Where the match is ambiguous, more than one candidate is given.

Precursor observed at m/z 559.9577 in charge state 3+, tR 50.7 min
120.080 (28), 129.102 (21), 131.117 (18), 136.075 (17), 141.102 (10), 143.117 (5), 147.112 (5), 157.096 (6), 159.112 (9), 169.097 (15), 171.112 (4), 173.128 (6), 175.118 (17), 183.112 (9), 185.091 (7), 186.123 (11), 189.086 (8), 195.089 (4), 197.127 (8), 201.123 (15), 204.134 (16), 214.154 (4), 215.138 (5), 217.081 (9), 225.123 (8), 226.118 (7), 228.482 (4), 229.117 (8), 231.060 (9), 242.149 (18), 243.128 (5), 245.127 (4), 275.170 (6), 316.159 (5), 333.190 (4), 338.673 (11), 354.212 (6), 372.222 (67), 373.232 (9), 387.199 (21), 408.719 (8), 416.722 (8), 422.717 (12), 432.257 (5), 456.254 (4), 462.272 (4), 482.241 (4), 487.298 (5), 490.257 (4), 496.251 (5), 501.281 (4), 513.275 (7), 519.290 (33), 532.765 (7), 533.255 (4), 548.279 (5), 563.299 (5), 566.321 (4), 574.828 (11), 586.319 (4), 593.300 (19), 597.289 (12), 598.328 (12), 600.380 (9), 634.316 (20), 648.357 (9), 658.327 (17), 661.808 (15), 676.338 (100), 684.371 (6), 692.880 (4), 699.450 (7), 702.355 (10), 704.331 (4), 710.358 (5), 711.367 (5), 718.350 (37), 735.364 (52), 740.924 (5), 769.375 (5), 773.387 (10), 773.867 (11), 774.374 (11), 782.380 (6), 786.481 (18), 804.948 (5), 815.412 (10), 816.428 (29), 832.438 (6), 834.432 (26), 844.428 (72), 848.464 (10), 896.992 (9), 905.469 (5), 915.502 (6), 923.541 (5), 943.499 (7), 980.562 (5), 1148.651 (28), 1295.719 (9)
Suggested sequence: YGRLADPAVTDFPAGK
Conf.: confident
Modified residues: none
Elemental formula: C76H116N20O23
Monoisotopic mass: 1676.8522 Da
Error: -0.6 ppm
Intensity explained: 58%
Bonds covered: 10 of 15
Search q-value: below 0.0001
Source protein: Zinc finger protein 346 (ZNF346, Q9UL40)
Species: Homo sapiens
Fragment ions: 120.080 (Imm-F) | 129.102 (y1-H2O) | 136.075 (Imm-Y) | 141.102 (int PA-CO) | 143.117 (int AV-CO) | 147.112 (y1) | 169.097 (int PA) | 171.112 (int AV) | 173.128 (int VT-CO) | 183.112 (int VT-H2O) | 186.123 (y2-H2O) | 189.086 (int TD-CO) | 201.123 (int VT) | 204.134 (y2) | 217.081 (int TD) | 226.118 (int PAG) | 245.127 (int FP) | 275.170 (y3) | 338.673 (b6²⁺) | 354.212 (y4-H2O) | 372.222 (y4) | 387.199 (b7²⁺) | 408.719 (y8-H2O²⁺) | 422.717 (b8²⁺) | 456.254 (int RLAD) | 519.290 (y5) | 634.316 (y6) | 658.327 (b6-H2O) | 676.338 (b6) | 702.355 (b13²⁺) | 735.364 (y7) | 773.387 (b7) | 816.428 (y8-H2O) | 834.432 (y8) | 844.428 (b8) | 905.469 (y9) | 915.502 (a9) | 943.499 (b9)

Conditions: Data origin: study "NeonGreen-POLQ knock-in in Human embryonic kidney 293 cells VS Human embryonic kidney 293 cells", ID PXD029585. The specimen is from Homo sapiens. Nuclear extracts (5 mg) immunoprecipitated with mNeonGreen-Trap magnetic agarose beads, on-bead trypsin/LysC digestion, C18 StageTip desalting; label-free nanoLC-MS/MS on Orbitrap Exploris 480. Sample conditions: strain: HEK-293T; material: nuclear extract; extract: mNeonGreen-Trap immunoprecipitation. Proteins were subjected to digestion with trypsin. Setup: Orbitrap Exploris 480, HCD.